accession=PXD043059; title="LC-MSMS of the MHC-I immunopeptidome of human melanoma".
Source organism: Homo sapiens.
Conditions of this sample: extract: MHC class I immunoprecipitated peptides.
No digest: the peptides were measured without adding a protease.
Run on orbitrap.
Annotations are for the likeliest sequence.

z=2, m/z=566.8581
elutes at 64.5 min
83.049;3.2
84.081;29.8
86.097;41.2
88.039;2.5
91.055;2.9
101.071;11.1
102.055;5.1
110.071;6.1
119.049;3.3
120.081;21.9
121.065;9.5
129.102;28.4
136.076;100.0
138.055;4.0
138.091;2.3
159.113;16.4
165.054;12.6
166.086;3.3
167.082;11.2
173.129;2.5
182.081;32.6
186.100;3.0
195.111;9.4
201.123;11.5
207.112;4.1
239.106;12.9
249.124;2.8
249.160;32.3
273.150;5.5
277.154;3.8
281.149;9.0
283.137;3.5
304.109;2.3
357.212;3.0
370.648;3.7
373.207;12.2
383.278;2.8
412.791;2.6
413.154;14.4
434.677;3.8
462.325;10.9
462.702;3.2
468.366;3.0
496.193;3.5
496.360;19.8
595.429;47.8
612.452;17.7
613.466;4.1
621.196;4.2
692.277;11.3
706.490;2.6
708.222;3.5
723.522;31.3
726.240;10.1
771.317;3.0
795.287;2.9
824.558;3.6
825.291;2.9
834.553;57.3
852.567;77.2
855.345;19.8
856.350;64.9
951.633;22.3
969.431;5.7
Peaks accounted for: 182.081: y1 +Y, 281.149: y2 +V, 383.278: b3 +RLI, 496.360: b4 +I, 595.429: b5 +V, 723.522: b6 +K, 852.567: b7 +E, 951.633: b8 +V, 706.490: b6-17, 834.553: b7-18, 468.366: a4, 357.212: int(VKE), 84.081: imm K-17, 86.097: imm L/I, 102.055: imm E, 136.076: imm Y
Putative IDs:
#1 RLIIVKEVY	99%
PTMs: none
Molecular formula: C54H93N13O13
Calculated monoisotopic mass: 1131.7016 Da
Matched intensity: 52%
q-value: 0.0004
Protein: Protein FAM13A (FAM13A, O94988)
Taxon: Homo sapiens
Precursor neutral mass: 1131.702 Da